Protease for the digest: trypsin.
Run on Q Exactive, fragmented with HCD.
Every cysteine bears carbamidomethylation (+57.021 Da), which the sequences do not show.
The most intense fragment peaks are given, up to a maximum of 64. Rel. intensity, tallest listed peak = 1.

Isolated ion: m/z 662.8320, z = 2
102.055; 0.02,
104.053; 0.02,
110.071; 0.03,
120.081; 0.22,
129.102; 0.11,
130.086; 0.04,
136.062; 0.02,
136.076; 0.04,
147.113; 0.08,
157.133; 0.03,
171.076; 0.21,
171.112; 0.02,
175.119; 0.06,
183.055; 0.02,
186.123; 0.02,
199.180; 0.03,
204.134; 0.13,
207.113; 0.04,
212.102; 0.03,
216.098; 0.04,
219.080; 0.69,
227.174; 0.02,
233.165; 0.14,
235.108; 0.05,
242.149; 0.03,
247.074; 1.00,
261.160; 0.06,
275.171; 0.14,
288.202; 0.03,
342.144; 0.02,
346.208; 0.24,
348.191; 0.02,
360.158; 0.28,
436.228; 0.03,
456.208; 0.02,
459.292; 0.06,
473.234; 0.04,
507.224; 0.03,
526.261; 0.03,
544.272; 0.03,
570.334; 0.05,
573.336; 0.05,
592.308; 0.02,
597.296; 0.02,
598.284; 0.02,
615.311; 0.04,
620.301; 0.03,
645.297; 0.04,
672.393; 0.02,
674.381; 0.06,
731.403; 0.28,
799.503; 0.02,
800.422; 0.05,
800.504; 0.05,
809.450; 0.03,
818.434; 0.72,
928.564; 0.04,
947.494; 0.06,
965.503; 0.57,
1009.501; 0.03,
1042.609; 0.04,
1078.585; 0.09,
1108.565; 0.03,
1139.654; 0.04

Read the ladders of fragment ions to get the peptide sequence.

Precursor m/z = 662.8320, charge = 2+, neutral mass = 1323.649 Da.

Reading the y ions from the C-terminus, with water plus a proton (19.018) as the start:
y1 147.113: +128.095 = K
y2 204.134: +57.021 = G
y3 275.171: +71.037 = A
y4 346.208: +71.037 = A
y5 459.292: +113.084 = L/I
y6 573.336: +114.044 = N
y7 674.381: +101.045 = T
y8 731.403: +57.022 = G
y9 818.434: +87.031 = S
y10 965.503: +147.069 = F
y11 1078.585: +113.082 = L/I
Intact peptide (MH+) less the final y ion: 246.07 = perhaps D + M (order unknown)

With a proton (1.007) as the starting point, the b ladder from the N-terminus reads:
b2 247.074: +246.067 = perhaps D + M (order unknown)
b3 360.158: +113.084 = L/I
b4 507.224: +147.066 = F

Together the steps give <246.067>LFSGTNLAAGK, with each open stretch written as its mass. L stands for leucine or isoleucine, which have the same mass.

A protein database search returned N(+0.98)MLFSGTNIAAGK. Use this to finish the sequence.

246.067 Da is N(+0.98)M, whose residues add up to 246.067.
The peptide's calculated mass is 1323.649 Da.

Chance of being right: 99%
Annotated peaks:
M immonium: 104.053
F immonium: 120.081
y1-H2O: 129.102
y1-NH3: 130.086
y1: 147.113
y2-H2O: 186.123
y2: 204.134
internal FS-CO: 207.113
internal TN: 216.098
a2: 219.080
internal LF-CO: 233.165
internal FS: 235.108
b2: 247.074
internal LF: 261.160
y3: 275.171
b3-H2O: 342.144
y4: 346.208
internal LFS: 348.191
b3: 360.158
y5: 459.292
b4: 507.224
y6: 573.336
y7: 674.381
y8: 731.403
y9-H2O: 800.422
y9: 818.434
y10-H2O: 947.494
y10: 965.503
y11: 1078.585